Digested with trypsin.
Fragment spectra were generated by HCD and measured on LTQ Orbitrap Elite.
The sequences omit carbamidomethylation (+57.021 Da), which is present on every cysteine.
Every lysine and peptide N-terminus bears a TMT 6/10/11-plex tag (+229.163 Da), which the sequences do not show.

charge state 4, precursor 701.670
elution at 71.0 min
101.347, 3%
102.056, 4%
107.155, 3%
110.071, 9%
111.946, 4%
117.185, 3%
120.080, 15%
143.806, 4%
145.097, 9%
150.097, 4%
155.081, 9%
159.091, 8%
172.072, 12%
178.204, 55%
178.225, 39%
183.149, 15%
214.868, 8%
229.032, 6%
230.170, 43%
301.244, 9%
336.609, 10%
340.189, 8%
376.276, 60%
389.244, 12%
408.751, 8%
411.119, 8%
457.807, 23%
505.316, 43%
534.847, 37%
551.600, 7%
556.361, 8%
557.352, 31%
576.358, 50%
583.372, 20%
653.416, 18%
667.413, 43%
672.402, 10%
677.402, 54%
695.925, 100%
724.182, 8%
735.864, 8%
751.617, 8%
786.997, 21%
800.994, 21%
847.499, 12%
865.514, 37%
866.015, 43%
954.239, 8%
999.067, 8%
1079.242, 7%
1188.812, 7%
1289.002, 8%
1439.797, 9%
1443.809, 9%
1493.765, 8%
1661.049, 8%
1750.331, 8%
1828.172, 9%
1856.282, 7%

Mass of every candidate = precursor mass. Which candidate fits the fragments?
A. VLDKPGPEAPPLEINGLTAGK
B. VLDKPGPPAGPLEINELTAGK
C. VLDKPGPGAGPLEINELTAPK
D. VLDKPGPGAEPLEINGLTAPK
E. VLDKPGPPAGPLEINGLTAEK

E - VLDKPGPPAGPLEINGLTAEK.

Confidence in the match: 0.99
Ions assigned:
- 376.28: y1
- 505.32: y2
- 576.36: y3
- 677.40: y4
- 847.50: y6
- 557.35: b3
- 457.81: b4++
- 534.85: b6++
- 583.37: b7++
- 667.41: b9++
- 695.93: b10++
- 800.99: b12++
- 865.51: b13++
- 999.07: b16-NH3++
- 301.24: a1
- 155.08: internal-PG
- 172.07: internal-NG
- 340.19: internal-PLE
- 102.06: imm(E)
- 230.17: whole tag
- 866.02: b13++ iso1